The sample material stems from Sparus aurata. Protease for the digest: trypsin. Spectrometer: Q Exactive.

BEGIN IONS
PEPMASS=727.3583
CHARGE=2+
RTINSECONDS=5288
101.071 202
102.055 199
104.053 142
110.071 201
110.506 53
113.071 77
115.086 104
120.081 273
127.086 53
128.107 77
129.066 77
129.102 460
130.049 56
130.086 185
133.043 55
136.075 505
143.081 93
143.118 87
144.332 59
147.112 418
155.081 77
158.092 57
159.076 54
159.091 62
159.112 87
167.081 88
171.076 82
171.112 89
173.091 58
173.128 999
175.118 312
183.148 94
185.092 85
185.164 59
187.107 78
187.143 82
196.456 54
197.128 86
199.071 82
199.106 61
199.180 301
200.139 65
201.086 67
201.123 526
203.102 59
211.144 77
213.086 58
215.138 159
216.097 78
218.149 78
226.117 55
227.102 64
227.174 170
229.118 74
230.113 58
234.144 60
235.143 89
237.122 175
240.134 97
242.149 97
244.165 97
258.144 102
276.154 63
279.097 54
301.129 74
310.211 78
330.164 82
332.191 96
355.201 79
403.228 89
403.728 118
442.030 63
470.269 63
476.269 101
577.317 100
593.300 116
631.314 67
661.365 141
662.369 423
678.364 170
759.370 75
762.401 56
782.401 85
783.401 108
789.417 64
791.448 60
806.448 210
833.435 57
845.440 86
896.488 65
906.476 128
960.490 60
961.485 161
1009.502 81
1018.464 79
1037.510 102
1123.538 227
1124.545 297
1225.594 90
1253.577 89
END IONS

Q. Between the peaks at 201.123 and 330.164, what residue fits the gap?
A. Spacing 129.041 -> glutamate (E), residue mass 129.043.

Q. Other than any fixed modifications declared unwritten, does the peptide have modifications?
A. None to report.

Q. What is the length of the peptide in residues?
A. A total of 13 residues.

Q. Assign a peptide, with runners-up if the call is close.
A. SLESMDLTTSIEK
ID confidence: almost certain, 99%
Alternative assignments: none close

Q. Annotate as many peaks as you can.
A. imm. E = 102.055, imm. M = 104.053, y1-H2O+ = 129.102, y1-NH3+ = 130.086, y1+ = 147.112, a2+ = 173.128, b2+ = 201.123, y2-H2O+ = 258.144, y2+ = 276.154, b3+ = 330.164, y4+ = 476.269, y5+ = 577.317, y6+ = 678.364, y7+ = 791.448, y8+ = 906.476, y9+ = 1037.510, y10+ = 1124.545, y11+ = 1253.577